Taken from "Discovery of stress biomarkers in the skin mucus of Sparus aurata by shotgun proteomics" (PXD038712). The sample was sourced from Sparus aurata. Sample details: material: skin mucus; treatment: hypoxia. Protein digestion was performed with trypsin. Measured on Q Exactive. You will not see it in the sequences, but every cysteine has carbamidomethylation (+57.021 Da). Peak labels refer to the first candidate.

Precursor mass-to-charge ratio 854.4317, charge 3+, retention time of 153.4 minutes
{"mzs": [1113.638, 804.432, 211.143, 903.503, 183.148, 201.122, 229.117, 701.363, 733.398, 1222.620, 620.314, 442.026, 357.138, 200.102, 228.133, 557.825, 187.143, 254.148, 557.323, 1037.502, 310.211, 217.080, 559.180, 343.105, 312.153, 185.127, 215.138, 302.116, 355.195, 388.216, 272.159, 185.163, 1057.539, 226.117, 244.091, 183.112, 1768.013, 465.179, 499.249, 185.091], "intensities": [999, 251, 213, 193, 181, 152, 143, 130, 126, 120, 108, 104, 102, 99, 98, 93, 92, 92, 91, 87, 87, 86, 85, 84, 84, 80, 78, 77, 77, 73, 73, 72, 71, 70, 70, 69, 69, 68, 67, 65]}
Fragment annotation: 1113.638: y10 | 804.432: y7 | 903.503: y8 | 733.398: y6 | 620.314: y5 | 557.825: y10^2+ isotope | 557.323: y10^2+ | 310.211: PLV internal | 559.180: b5-18 | 343.105: b3-18
Peptide call: (ac)-ASCSESQVDLDTIPLVALNMSLR [0.60]; else other [0.40]
Observed mass: 2560.273 Da